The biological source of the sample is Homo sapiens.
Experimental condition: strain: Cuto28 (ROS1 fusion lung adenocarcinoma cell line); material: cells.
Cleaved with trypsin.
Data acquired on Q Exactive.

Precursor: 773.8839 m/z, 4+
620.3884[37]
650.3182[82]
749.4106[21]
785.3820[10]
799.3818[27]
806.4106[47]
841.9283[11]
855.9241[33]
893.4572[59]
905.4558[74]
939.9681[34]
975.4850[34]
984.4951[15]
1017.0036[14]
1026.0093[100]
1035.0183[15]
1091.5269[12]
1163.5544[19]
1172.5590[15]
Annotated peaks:
650.3182	y5
749.4106	y6 +V
806.4106	y7 +G
893.4572	y8 +S
620.3884	b3 +[TMTpro]-LTT
799.3818	b11++
855.9241	b12++ +L
905.4558	b13++ +V
984.4951	b15++ +SA
1035.0183	b16++ +T
1172.5590	b19++ +MSG
939.9681	b14-H2O++
975.4850	b15-H2O++
1026.0093	b16-H2O++
1091.5269	b17-H2O++
1163.5544	b19-H2O++
Top hit: [TMTpro]-LTTPTY[Phospho]GDLNHLVSATMSGVTTC[Carbamidomethyl]LR (0.90)
Bonds covered: 10 of 24
Stretches of unproven order: L1-T3, P4-H11, S14-A15, T21-R25